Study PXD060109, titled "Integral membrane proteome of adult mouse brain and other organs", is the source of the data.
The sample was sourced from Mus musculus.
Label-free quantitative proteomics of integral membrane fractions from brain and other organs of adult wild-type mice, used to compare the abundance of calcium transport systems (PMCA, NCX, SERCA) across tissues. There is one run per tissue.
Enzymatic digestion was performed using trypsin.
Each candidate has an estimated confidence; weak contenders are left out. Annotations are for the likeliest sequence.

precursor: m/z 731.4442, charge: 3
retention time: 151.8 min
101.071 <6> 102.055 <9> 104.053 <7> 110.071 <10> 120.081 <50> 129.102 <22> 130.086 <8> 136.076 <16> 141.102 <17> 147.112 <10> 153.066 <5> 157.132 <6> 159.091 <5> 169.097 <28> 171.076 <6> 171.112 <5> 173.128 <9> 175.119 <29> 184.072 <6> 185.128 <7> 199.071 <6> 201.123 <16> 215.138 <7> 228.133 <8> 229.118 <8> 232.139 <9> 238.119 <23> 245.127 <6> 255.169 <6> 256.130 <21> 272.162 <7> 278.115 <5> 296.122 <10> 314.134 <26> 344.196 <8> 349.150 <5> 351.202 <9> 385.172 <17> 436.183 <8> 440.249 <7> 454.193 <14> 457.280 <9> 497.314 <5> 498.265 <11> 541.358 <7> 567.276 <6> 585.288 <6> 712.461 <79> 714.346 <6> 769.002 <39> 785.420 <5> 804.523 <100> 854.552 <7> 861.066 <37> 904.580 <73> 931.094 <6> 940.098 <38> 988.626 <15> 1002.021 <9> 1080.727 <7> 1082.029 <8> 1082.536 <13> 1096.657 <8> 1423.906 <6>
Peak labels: y1 +R (175.12), y4 +PLR (541.36), y7 +LTV (854.55), y9 +LI (1080.73), y12 +PFV (1423.91), y12^2 (712.46), y13^2 +L (769.00), y14^2 +A (804.52), y15^2 +L (861.07), y16^2 +S (904.58), y17^2 +A (940.10), y18^2 +P (988.63), b3 +(fo)-STP (314.13), b4 +A (385.17), b6 +SL (585.29), y17-H2O^2 (931.09), b2-H2O (199.07), b3-H2O (296.12), b5-H2O (454.19), b6-H2O (567.28), parent^2 (1096.66), internal-PA-CO (141.10), internal-LA-CO (157.13), internal-PA (169.10), internal-SL-CO (173.13), internal-LA (185.13), internal-SL (201.12), internal-LT (215.14), internal-PAS-H2O (238.12), internal-PF (245.13), internal-PAS (256.13), internal-ASL (272.16), internal-PFV (344.20), internal-PASLA (440.25), internal-LPFV (457.28), imm. F (120.08)
Candidate peptides:
#1 (fo)-STPASLALPFVLILTVPLRR (70%)
#2 S(fo)TPASLALPFVLILTVPLRR (10%)
#3 ST(fo)PASLALPFVLILTVPLRR (5%)
These differ only in where the modification sits.
Protein's organism: Mus musculus